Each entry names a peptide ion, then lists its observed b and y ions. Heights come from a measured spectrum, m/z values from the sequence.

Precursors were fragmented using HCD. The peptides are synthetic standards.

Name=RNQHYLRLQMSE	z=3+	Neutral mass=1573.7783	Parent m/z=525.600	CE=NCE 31
148.060[38] [y1]
235.092[45] [y2]
268.638[24] [b4^2+]
271.151[2] [b2]
350.170[11] [b5^2+]
366.133[5] [y3]
399.210[18] [b3]
406.712[2] [b6^2+]
484.762[10] [b7^2+]
520.266[27] [y8^2+]
536.269[29] [b4]
541.304[8] [b8^2+]
605.334[100] [b9^2+]
670.854[64] [b10^2+]
714.370[41] [b11^2+]
763.377[6] [y6]
876.461[17] [y7]
1039.524[12] [y8]
$$$$

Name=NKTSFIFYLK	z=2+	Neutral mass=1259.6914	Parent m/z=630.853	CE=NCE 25
147.113[14] [y1]
243.145[62] [b2]
260.197[12] [y2]
344.193[24] [b3]
419.727[1] [b7^2+]
423.260[10] [y3]
431.225[5] [b4]
501.258[2] [b8^2+]
570.329[13] [y4]
573.832[25] [y9^2+]
578.293[4] [b5]
683.413[7] [y5]
691.377[5] [b6]
830.481[9] [y6]
838.446[6] [b7]
917.513[39] [y7]
1001.509[7] [b8]
1018.561[100] [y8]
1114.593[7] [b9]
$$$$

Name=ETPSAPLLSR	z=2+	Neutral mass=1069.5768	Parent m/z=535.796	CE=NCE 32
175.119[5] [y1]
231.098[7] [b2]
262.151[5] [y2]
293.190[9] [y5^2+]
328.708[3] [y6^2+]
375.235[5] [y3]
420.751[88] [y8^2+]
471.274[2] [y9^2+]
488.319[5] [y4]
585.372[100] [y5]
656.409[35] [y6]
743.441[52] [y7]
840.494[68] [y8]
$$$$

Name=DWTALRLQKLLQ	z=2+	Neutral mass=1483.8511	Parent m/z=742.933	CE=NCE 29
147.076[19] [y1]
260.160[16] [y2]
302.114[38] [b2]
373.245[4] [y3]
403.161[15] [b3]
474.198[6] [b4]
501.340[10] [y4]
541.856[3] [y9^2+]
556.814[8] [b9^2+]
587.282[4] [b5]
592.380[9] [y10^2+]
613.356[100] [b10^2+]
629.398[2] [y5]
669.898[64] [b11^2+]
685.419[21] [y11^2+]
856.468[14] [b7]
898.583[4] [y7]
984.526[45] [b8]
1011.667[3] [y8]
1082.704[5] [y9]
1112.621[21] [b9]
1183.752[7] [y10]
1225.705[11] [b10]
$$$$

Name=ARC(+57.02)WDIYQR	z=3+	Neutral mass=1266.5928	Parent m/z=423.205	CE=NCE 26
175.119[10] [y1]
228.146[4] [b2]
233.624[7] [y3^2+]
287.631[4] [b4^2+]
290.166[2] [y4^2+]
303.178[27] [y2]
345.145[13] [b5^2+]
388.176[6] [b3]
401.687[2] [b6^2+]
466.241[100] [y3]
574.255[7] [b4]
579.325[31] [y4]
598.785[1] [y8^2+]
689.282[74] [b5]
694.352[9] [y5]
802.366[9] [b6]
$$$$

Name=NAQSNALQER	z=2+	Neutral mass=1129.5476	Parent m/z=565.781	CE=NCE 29
175.119[8] [y1]
186.087[22] [b2]
304.162[12] [y2]
314.146[24] [b3]
401.178[4] [b4]
432.220[23] [y3]
473.241[9] [y8^2+]
508.760[2] [y9^2+]
545.304[28] [y4]
586.258[3] [b6]
616.341[19] [y5]
730.384[30] [y6]
817.416[100] [y7]
827.401[1] [b8]
945.475[48] [y8]
956.443[1] [b9]
1016.512[1] [y9]
$$$$

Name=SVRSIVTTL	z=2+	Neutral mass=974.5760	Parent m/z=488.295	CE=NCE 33
132.102[43] [y1]
187.108[3] [b2]
233.150[62] [y2]
272.166[12] [b5^2+]
321.700[1] [b6^2+]
334.197[5] [y3]
343.209[8] [b3]
372.224[5] [b7^2+]
430.241[8] [b4]
543.325[58] [b5]
642.393[100] [b6]
743.441[57] [b7]
789.483[4] [y7]
844.489[27] [b8]
$$$$

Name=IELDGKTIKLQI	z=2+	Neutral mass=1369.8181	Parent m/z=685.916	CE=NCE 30
132.102[4] [y1]
243.134[100] [b2]
260.160[19] [y2]
356.218[9] [b3]
373.245[6] [y3]
450.797[4] [y8^2+]
471.245[11] [b4]
499.798[3] [b9^2+]
501.340[15] [y4]
508.311[11] [y9^2+]
556.340[9] [b10^2+]
564.853[46] [y10^2+]
614.424[7] [y5]
620.369[21] [b11^2+]
629.374[50] [y11^2+]
656.361[7] [b6]
715.471[15] [y6]
757.409[8] [b7]
843.566[5] [y7]
870.493[11] [b8]
900.588[15] [y8]
998.588[16] [b9]
1015.615[17] [y9]
1111.672[19] [b10]
1128.699[18] [y10]
1239.731[2] [b11]
1257.741[3] [y11]
$$$$